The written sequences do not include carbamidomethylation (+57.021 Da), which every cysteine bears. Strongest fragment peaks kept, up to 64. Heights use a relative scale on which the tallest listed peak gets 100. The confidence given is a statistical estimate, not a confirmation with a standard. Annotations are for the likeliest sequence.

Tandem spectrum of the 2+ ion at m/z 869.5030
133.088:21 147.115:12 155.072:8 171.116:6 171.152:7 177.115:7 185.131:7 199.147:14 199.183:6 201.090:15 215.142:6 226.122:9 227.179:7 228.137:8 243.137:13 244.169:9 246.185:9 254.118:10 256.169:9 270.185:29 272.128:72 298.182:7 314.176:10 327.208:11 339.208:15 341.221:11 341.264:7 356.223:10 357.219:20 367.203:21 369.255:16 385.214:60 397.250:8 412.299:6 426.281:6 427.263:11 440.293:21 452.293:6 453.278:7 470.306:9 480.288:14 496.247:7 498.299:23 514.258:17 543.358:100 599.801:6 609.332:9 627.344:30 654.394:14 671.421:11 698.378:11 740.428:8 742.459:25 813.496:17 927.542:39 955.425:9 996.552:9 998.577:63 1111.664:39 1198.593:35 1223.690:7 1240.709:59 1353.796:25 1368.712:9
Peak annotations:
147.115  y1
185.131  internal AL
199.183  internal LI-CO
201.090  b2
215.142  internal IE-CO
226.122  internal QP
227.179  internal LI
243.137  internal IE
246.185  y2
254.118  b3-H2O
256.169  internal AAL
272.128  b3
298.182  internal PSL
314.176  internal EIA
356.223  internal LIE
357.219  a4
367.203  b4-H2O
369.255  internal AALI
385.214  b4
397.250  internal PSLV
427.263  internal ALIE
470.306  a5
480.288  b5-H2O
498.299  b5
543.358  y5
609.332  b6-H2O
627.344  b6
654.394  y6-NH3
671.421  y6
740.428  b7
742.459  y7
813.496  y8
927.542  y9
996.552  b10
998.577  y10
1111.664  y11
1223.690  y12-NH3
1240.709  y12
1353.796  y13
Leading candidate: EAALIEIANAAQPSLVK
Confidence: 99%
Could also be: none found
Mods: none
Elemental formula: C77H132N20O25
Calculated mass: 1736.9672 Da
Bond coverage: 13 of 16
Neutral mass: 1736.991 Da
Residues whose order the peaks leave open: E1-A2, P13-L15

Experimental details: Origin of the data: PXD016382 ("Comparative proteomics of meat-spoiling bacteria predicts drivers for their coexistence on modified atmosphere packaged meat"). The sample: material: bacterial cells; medium: meat simulation medium; time: exponential growth phase. Protease for the digest: trypsin. Measured on Q Exactive HF-X (HCD).